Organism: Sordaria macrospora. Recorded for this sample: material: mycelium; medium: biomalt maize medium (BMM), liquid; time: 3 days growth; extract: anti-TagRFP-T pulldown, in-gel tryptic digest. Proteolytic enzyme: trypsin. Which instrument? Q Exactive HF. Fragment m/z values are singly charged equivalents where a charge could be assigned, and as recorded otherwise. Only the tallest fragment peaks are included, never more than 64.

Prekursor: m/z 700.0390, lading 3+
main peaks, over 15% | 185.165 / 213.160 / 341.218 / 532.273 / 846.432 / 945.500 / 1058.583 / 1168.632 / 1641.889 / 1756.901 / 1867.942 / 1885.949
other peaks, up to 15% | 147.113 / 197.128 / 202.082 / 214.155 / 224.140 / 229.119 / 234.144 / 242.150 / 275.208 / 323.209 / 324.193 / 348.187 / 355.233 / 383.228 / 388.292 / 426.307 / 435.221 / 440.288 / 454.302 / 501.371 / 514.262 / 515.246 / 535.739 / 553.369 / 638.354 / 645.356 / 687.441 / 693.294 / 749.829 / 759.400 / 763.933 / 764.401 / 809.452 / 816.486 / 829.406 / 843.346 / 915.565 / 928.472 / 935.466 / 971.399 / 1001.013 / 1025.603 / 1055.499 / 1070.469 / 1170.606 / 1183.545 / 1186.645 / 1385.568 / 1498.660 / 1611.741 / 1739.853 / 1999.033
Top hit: VIEDDRTPEQVEADLIKK - 99%
Mods: none
Theoretical neutral mass: 2097.0954 Da
Share of listed intensity explained: 42%
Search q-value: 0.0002
Protein: Tricalbin (SMACR_02980, A0A8S8ZX74)
Location: 111-128
Order taken from the database: R6-T7, P8-E9, Q10-V11, A13-D14
Fragment ions: y1 (147.113), a2 (185.165), b2 (213.160), VE internal (229.119), y2 (275.208), b3-H2O (324.193), y3 (388.292), y4 (501.371), y6 (687.441), y13²⁺ (763.933), y7 (816.486), b7 (829.406), y9-H2O (1025.603), b9 (1055.499), y14 (1641.889), y15 (1756.901), y16-H2O (1867.942), y16 (1885.949), y17 (1999.033)